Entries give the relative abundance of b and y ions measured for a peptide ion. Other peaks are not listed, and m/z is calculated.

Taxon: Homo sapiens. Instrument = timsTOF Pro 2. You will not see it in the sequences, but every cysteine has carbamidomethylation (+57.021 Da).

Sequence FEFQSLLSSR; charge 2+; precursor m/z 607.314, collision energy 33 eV
- x=1066.553 rel_int=32 assignment=y9
- x=937.510 rel_int=62 assignment=y8
- x=790.442 rel_int=35 assignment=y7
- x=752.361 rel_int=59 assignment=b6
- x=662.383 rel_int=100 assignment=y6
- x=639.277 rel_int=58 assignment=b5
- x=575.351 rel_int=70 assignment=y5
- x=552.245 rel_int=67 assignment=b4
- x=462.267 rel_int=53 assignment=y4
- x=349.183 rel_int=75 assignment=y3
- x=277.118 rel_int=23 assignment=b2

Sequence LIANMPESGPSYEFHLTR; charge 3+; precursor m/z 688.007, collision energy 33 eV
- x=1519.718 rel_int=11 assignment=y13
- x=1422.665 rel_int=7 assignment=y12
- x=1293.622 rel_int=17 assignment=y11
- x=1260.593 rel_int=7 assignment=b12
- x=1206.590 rel_int=16 assignment=y10
- x=1149.569 rel_int=19 assignment=y9
- x=1097.530 rel_int=9 assignment=b11
- x=1052.516 rel_int=10 assignment=y8
- x=974.965 rel_int=6 assignment=y17^2+
- x=965.484 rel_int=10 assignment=y7
- x=918.423 rel_int=41 assignment=y16^2+
- x=882.904 rel_int=41 assignment=y15^2+
- x=825.883 rel_int=30 assignment=y14^2+
- x=802.421 rel_int=10 assignment=y6
- x=760.362 rel_int=100 assignment=y13^2+
- x=711.836 rel_int=23 assignment=y12^2+
- x=673.378 rel_int=10 assignment=y5
- x=647.315 rel_int=21 assignment=y11^2+
- x=603.799 rel_int=16 assignment=y10^2+
- x=575.288 rel_int=7 assignment=y9^2+
- x=543.296 rel_int=26 assignment=b5
- x=526.762 rel_int=7 assignment=y8^2+
- x=526.310 rel_int=6 assignment=y4
- x=483.246 rel_int=15 assignment=y7^2+
- x=412.255 rel_int=16 assignment=b4
- x=389.251 rel_int=21 assignment=y3
- x=298.213 rel_int=11 assignment=b3
- x=276.167 rel_int=23 assignment=y2
- x=227.175 rel_int=16 assignment=b2

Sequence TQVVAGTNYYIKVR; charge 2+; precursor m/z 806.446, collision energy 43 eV
- x=1382.779 rel_int=26 assignment=y12
- x=1283.711 rel_int=52 assignment=y11
- x=1184.642 rel_int=64 assignment=y10
- x=1113.605 rel_int=34 assignment=y9
- x=1056.584 rel_int=49 assignment=y8
- x=955.536 rel_int=58 assignment=y7
- x=841.493 rel_int=95 assignment=y6
- x=771.400 rel_int=67 assignment=b8
- x=678.430 rel_int=45 assignment=y5
- x=657.357 rel_int=35 assignment=b7
- x=556.309 rel_int=40 assignment=b6
- x=515.366 rel_int=45 assignment=y4
- x=499.287 rel_int=100 assignment=b5
- x=428.250 rel_int=80 assignment=b4
- x=402.282 rel_int=58 assignment=y3
- x=329.182 rel_int=77 assignment=b3
- x=230.114 rel_int=66 assignment=b2